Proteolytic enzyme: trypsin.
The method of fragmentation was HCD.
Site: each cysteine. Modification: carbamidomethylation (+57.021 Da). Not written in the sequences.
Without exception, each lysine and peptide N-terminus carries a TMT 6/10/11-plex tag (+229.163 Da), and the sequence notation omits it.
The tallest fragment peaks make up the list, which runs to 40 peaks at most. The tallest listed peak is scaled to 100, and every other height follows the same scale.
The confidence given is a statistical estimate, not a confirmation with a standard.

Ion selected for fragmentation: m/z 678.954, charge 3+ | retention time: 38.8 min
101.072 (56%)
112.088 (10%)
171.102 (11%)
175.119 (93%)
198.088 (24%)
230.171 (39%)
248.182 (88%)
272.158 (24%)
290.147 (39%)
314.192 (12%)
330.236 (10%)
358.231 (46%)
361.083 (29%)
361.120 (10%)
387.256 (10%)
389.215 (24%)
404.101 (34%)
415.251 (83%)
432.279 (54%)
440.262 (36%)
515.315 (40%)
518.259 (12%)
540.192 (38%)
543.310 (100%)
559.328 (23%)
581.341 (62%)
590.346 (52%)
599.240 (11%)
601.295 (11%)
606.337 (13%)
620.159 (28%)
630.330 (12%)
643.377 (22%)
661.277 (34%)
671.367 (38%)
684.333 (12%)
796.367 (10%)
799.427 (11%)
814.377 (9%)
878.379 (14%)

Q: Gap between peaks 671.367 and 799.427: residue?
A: The separation is 128.060, consistent with glutamine (Q) at residue mass 128.059.

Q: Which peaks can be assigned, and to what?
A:
ion	m/z
imm. Q	101.072
imm. R-NH3	112.088
y1	175.119
whole tag	230.171
y2	290.147
a2	330.236
b2	358.231
a3	387.256
y3	389.215
b3	415.251
a4	515.315
y4	518.259
b4	543.310
y5-CH4SO	601.295
a5	643.377
b5	671.367
b6	799.427

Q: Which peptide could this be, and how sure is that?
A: GAGQQQS[Phospho]QEM[Oxidation]M[Oxidation]EVDR, probability 0.99